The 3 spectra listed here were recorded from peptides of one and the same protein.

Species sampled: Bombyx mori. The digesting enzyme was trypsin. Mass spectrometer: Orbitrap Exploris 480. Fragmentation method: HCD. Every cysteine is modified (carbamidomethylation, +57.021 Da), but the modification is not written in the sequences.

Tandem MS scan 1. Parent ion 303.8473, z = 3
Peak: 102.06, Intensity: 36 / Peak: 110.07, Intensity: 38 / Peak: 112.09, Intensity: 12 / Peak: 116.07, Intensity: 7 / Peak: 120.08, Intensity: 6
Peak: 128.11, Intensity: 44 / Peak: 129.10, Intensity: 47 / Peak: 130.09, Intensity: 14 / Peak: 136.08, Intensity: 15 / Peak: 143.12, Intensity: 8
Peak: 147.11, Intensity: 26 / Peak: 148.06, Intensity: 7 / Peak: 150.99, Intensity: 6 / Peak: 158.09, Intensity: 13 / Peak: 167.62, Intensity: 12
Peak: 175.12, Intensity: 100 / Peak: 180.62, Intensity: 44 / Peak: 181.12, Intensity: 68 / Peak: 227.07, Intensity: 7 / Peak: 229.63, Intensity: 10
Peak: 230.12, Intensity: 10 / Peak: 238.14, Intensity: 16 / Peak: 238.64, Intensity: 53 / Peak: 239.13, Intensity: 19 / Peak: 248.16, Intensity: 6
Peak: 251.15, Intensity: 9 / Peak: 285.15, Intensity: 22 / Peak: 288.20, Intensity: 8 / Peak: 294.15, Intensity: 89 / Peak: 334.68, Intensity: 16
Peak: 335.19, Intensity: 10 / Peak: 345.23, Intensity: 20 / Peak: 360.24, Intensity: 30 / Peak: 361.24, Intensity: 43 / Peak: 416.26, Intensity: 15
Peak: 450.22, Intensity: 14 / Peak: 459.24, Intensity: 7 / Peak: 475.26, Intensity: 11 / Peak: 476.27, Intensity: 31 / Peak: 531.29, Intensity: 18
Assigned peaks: y1 (175.12); y2 (288.20); y3 (345.23); y4 (416.26); y5 (531.29); y6^2 (334.68); y1-17 (158.09); b3-18 (361.24); b3-18^2 (181.12); b4-18 (476.27); b4-18^2 (238.64); LH internal (251.15); Imm-H (110.07); Imm-R-17 (112.09)
ID: KLHDAGLR, 0.99

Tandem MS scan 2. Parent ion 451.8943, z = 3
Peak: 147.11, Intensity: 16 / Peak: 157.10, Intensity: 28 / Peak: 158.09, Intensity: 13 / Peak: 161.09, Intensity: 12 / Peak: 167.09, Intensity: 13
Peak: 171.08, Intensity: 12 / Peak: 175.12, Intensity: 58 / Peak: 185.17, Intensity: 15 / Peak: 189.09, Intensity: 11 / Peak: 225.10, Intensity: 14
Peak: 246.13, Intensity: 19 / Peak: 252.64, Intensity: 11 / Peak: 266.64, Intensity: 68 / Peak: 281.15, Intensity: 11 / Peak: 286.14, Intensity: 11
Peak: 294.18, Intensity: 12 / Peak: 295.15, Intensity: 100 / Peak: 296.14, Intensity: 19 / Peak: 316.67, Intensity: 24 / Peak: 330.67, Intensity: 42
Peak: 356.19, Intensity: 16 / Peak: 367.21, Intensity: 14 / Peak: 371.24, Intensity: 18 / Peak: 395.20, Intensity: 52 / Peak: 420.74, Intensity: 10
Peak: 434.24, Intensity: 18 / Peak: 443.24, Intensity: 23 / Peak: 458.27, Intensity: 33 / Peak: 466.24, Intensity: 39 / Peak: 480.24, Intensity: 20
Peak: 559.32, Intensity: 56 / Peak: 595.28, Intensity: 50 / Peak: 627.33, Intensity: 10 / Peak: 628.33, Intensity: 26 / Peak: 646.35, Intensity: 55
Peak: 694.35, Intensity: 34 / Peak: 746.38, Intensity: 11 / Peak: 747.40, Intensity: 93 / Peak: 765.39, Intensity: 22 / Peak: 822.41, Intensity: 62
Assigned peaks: y1 (175.12); y4 (466.24); y5 (595.28); y6 (694.35); y7 (765.39); y8 (822.41); y9^2 (480.24); b2 (225.10); b3 (296.14); b4 (395.20); b5^2 (266.64); b6^2 (295.15); b7^2 (330.67); y1-17 (158.09); b6-18^2 (286.14); a4 (367.21)
ID: HSAVHGAVESGFR, 0.99
Likely co-fragmented peptide: GVTSTSPVR [z=2] - b2 (157.10); y3 (371.24); y4 (458.27); y5 (559.32); y6 (646.35); y7 (747.40)

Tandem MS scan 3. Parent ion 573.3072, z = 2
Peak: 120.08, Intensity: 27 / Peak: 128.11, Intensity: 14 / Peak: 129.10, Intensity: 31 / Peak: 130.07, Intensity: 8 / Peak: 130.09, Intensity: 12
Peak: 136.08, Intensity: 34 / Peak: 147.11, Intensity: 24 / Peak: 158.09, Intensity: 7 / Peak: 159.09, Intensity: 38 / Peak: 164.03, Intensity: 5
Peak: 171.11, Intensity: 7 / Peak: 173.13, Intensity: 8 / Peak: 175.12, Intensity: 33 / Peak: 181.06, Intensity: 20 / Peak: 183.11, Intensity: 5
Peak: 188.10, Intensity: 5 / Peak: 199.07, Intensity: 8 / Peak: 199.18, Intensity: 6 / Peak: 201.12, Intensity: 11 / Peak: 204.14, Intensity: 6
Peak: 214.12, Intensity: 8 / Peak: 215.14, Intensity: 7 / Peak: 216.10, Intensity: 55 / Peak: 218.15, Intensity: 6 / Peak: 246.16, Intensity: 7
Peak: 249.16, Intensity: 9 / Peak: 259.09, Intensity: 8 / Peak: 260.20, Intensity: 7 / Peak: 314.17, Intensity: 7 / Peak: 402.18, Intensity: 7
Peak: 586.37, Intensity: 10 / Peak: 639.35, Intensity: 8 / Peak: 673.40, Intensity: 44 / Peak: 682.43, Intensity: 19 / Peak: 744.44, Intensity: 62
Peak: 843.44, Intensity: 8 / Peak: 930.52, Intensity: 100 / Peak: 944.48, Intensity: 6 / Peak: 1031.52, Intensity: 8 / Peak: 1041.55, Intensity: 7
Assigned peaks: y1 (175.12); y2 (246.16); y5 (586.37); y6 (673.40); y7 (744.44); y8 (930.52); b2 (216.10); b3 (402.18); y1-17 (158.09); y9-17 (1041.55); b2-17 (199.07); a2 (188.10); Imm-W (159.09)
ID: SQWASNLLAR, 0.99
Likely co-fragmented peptide: LSTGFSIYTR [z=2] - b2 (201.12); y5 (639.35); y7 (843.44); y8 (944.48); y9 (1031.52)

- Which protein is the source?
  Amine oxidase domain-containing protein (101736057, A0A8R2C7N8).

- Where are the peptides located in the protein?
  KLHDAGLR (18-25), SQWASNLLAR (385-394), HSAVHGAVESGFR (439-451).

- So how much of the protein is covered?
  7%, that is 31 of 470 residues.